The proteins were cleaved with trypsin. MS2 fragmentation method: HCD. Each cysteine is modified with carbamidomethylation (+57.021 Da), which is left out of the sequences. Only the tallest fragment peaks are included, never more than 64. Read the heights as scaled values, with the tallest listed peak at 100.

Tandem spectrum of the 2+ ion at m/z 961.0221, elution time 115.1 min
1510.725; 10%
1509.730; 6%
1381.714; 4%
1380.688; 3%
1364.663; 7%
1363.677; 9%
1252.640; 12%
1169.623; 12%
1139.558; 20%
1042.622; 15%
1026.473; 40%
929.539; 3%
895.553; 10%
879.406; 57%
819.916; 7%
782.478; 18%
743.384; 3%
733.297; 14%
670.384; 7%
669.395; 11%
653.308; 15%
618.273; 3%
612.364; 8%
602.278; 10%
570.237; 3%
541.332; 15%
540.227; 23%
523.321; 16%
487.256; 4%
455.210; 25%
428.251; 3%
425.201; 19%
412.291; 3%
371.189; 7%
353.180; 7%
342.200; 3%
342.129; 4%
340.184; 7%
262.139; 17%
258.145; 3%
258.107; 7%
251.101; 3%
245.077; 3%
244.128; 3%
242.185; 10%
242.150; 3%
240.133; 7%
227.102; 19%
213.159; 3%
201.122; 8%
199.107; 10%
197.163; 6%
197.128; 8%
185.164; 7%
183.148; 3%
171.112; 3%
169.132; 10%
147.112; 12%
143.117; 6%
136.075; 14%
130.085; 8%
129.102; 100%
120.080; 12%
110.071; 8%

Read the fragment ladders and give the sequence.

Precursor m/z 961.0221 at 2+ works out to 1920.030 Da neutral mass.

y series, C-terminal end first, starting from the mass of water plus a proton (19.018):
y1 147.112: +128.094 = K
y2 262.139: +115.027 = D
y3 425.201: +163.062 = Y
y4 540.227: +115.026 = D
y5 653.308: +113.081 = L/I
y7 879.406: +226.098 = a gap that fits E + P (order open)
y8 1026.473: +147.067 = F
y9 1139.558: +113.085 = L/I
y10 1252.640: +113.082 = L/I
y11 1380.688: +128.048 = Q
y12 1509.730: +129.042 = E
How far from the last y ion to MH+? 411.31 = a gap (residues unknown)

b ladder (N-terminus first), start = proton (1.007):
b2 171.112: +170.105 = a gap that fits A + V, or G + L/I (order open)
b4 412.291: +241.179 = a gap that fits K + L/I (order open)
b5 541.332: +129.041 = E
b6 669.395: +128.063 = Q
b7 782.478: +113.083 = L/I
b8 895.553: +113.075 = L/I
b9 1042.622: +147.069 = F

Together the steps give [170.105 Da][241.179 Da]EQLLF[226.098 Da]LDYDK, with each open stretch written as its mass. Leu and Ile weigh the same, so both are written L.

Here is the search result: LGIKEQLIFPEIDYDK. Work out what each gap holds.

170.105 Da is LG, whose residues add up to 170.106.
241.179 Da is IK, whose residues add up to 241.179.
226.098 Da is PE, whose residues add up to 226.095.
Peptide mass: 1920.024 Da (calculated).

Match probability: 99%
What each peak is: 120.080 imm(F), 129.102 y1-H2O, 130.085 y1-NH3, 136.075 imm(Y), 143.117 a2, 147.112 y1, 171.112 b2, 199.107 int PE-CO, 227.102 int PE, 240.133 int KE-H2O, 242.150 int QL, 242.185 int IK, 244.128 y2-H2O, 258.107 int EQ, 258.145 int KE, 262.139 y2, 340.184 int PEI, 353.180 int EQL-H2O, 371.189 int EQL, 412.291 b4, 425.201 y3, 428.251 int GIKE, 455.210 int PEID, 487.256 int IFPE, 523.321 b5-H2O, 540.227 y4, 541.332 b5, 618.273 int PEIDY, 653.308 y5, 669.395 b6, 733.297 int PEIDYD, 782.478 b7, 879.406 y7, 895.553 b8, 1026.473 y8, 1042.622 b9, 1139.558 y9, 1252.640 y10, 1363.677 y11-NH3, 1380.688 y11, 1509.730 y12, 1510.725 y12 iso1